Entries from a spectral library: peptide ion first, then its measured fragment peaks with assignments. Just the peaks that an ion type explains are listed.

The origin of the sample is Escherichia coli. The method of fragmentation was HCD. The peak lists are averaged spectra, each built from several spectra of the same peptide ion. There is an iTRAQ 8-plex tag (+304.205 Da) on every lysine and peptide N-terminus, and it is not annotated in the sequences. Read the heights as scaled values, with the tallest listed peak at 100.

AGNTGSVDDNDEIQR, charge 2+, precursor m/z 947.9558
1592.682: 27 [b13]
1519.646: 52 [y14]
1350.603: 9 [b11]
1348.580: 11 [y12]
1248.547: 11 [y11 isotope]
1247.561: 13 [y11]
1121.523: 10 [b9]
1006.505: 12 [b8]
1004.416: 10 [y8]
939.932: 27 [parent-NH3++ isotope]
939.444: 47 [parent-NH3++]
889.402: 57 [y7]
792.410: 13 [b6]
774.379: 87 [y6]
757.348: 8 [y6-NH3]
648.361: 8 [b4]
547.312: 39 [b3]
545.306: 87 [y4]
519.312: 8 [a3]
433.267: 25 [b2]
416.262: 31 [y3]
376.247: 100 [b1]
348.251: 26 [a1]
305.209: 36 [cleaved tag]
303.177: 9 [y2]
286.148: 19 [y2-NH3]
175.119: 61 [y1]
158.092: 12 [y1-NH3]
Chance of being right: 99%

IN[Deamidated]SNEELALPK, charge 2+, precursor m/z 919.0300
1419.770: 4 [y10]
1304.749: 4 [y9]
1289.699: 18 [b9]
1176.613: 30 [b8]
1159.578: 3 [b8-NH3]
1105.575: 16 [b7]
992.491: 19 [b6]
910.508: 3 [parent-NH3++]
863.448: 8 [b5]
845.571: 3 [y5]
734.399: 8 [b4]
732.499: 5 [y4]
661.457: 11 [y3]
620.358: 6 [b3]
548.373: 100 [y2]
533.325: 48 [b2]
451.319: 22 [y1]
418.297: 50 [b1]
390.301: 9 [a1]
305.212: 30 [cleaved tag]
259.094: 5 [internal EE]
102.056: 3 [imm(E)]
Chance of being right: 99%

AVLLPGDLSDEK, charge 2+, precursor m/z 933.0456
1278.705: 8 [y9 isotope]
1277.694: 7 [y9]
1164.616: 44 [y8]
970.600: 8 [b7]
895.505: 12 [y5]
782.421: 7 [y4]
701.491: 46 [b4]
695.386: 6 [y3]
673.497: 8 [a4]
588.405: 79 [b3]
585.257: 6 [internal PGDLSD]
580.364: 23 [y2]
560.411: 8 [a3]
475.319: 72 [b2]
451.319: 39 [y1]
447.325: 14 [a2]
383.197: 5 [internal LPGD]
376.250: 100 [b1]
348.255: 9 [a1]
305.211: 23 [cleaved tag]
270.109: 8 [internal PGD]
Chance of being right: 99%